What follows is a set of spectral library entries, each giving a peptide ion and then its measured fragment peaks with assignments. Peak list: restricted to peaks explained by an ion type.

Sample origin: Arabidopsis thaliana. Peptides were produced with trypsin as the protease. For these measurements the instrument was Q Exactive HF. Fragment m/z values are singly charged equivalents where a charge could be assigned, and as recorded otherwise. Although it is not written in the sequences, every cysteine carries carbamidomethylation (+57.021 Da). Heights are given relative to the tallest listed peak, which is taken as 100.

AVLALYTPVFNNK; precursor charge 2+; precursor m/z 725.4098
- 1279.715: 5 "y11"
- 1166.620: 31 "y10"
- 1095.583: 42 "y9"
- 1077.579: 5 "y9-H2O"
- 982.500: 68 "y8"
- 964.486: 10 "y8-H2O"
- 819.436: 54 "y7"
- 802.415: 6 "y7-NH3"
- 718.388: 100 "y6"
- 701.363: 17 "y6-NH3"
- 621.335: 3 "y5"
- 522.267: 31 "y4"
- 505.241: 4 "y4-NH3"
- 468.318: 12 "b5"
- 458.239: 6 "int PVFN"
- 449.240: 3 "int ALYT"
- 440.324: 8 "a5"
- 397.281: 3 "int VLAL"
- 378.200: 3 "int LYT"
- 375.198: 19 "y3"
- 358.172: 3 "y3-NH3"
- 355.234: 65 "b4"
- 348.192: 4 "int ALY"
- 327.239: 14 "a4"
- 298.212: 14 "int LAL"
- 284.197: 79 "b3"
- 277.154: 4 "int LY"
- 265.117: 4 "int YT"
- 261.155: 7 "y2"
- 249.159: 3 "int LY-CO"
- 213.160: 5 "int VL"
- 197.128: 8 "int PV"
- 185.128: 20 "int LA"
- 171.113: 56 "b2"
- 169.134: 4 "int PV-CO"
- 157.134: 8 "int LA-CO"
- 147.113: 4 "y1"
- 143.118: 29 "a2"
- 136.076: 8 "Y immonium"
- 129.102: 6 "y1-H2O"
- 120.081: 6 "F immonium"
Match confidence: 99%

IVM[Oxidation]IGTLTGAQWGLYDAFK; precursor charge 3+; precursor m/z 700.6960
- 1255.623: 7 "y11"
- 1127.551: 6 "y9"
- 1110.528: 19 "y9-NH3"
- 1109.541: 15 "y9-H2O"
- 999.495: 72 "y8"
- 982.471: 14 "y8-NH3"
- 973.538: 5 "b10"
- 902.506: 6 "b9"
- 884.491: 32 "b9-H2O"
- 827.475: 15 "b8-H2O"
- 813.414: 100 "y7"
- 756.395: 16 "y6"
- 744.436: 8 "b7"
- 726.417: 6 "b7-H2O"
- 643.309: 26 "y5"
- 613.340: 13 "b6-H2O"
- 500.253: 7 "y8^2"
- 480.246: 18 "y4"
- 473.278: 5 "b4"
- 365.219: 16 "y3"
- 360.196: 33 "b3"
- 358.174: 5 "int TGAQ"
- 350.137: 5 "int YDA"
- 294.182: 14 "y2"
- 257.125: 5 "int GAQ"
- 215.140: 5 "int TL"
- 213.160: 14 "b2"
- 185.165: 16 "a2"
- 159.092: 51 "W immonium"
- 147.113: 16 "y1"
Match confidence: 99%

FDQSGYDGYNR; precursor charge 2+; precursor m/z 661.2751
- 1174.478: 18 "y10"
- 1157.447: 2 "y10-NH3"
- 1059.446: 19 "y9"
- 1042.426: 24 "y9-NH3"
- 1041.436: 44 "y9-H2O"
- 931.390: 100 "y8"
- 913.371: 7 "y8-H2O"
- 844.358: 69 "y7"
- 827.334: 1 "y7-NH3"
- 787.335: 23 "y6"
- 624.274: 40 "y5"
- 530.230: 1 "y9^2"
- 509.247: 59 "y4"
- 492.220: 2 "y4-NH3"
- 478.191: 1 "b4"
- 460.182: 4 "b4-H2O"
- 452.225: 3 "y3"
- 391.161: 24 "b3"
- 373.149: 3 "b3-H2O"
- 363.165: 3 "a3"
- 336.118: 3 "int GYD"
- 331.125: 2 "int DQS"
- 313.114: 1 "int DQS-H2O"
- 289.161: 10 "y2"
- 272.135: 2 "y2-NH3"
- 263.103: 31 "b2"
- 245.093: 1 "b2-H2O"
- 244.093: 11 "int DQ"
- 235.107: 25 "a2"
- 216.097: 11 "int QS"
- 198.088: 4 "int QS-H2O"
- 188.103: 3 "int QS-CO"
- 175.119: 9 "y1"
- 136.076: 17 "Y immonium"
- 120.081: 68 "F immonium"
- 101.071: 30 "Q immonium"
Match confidence: 99%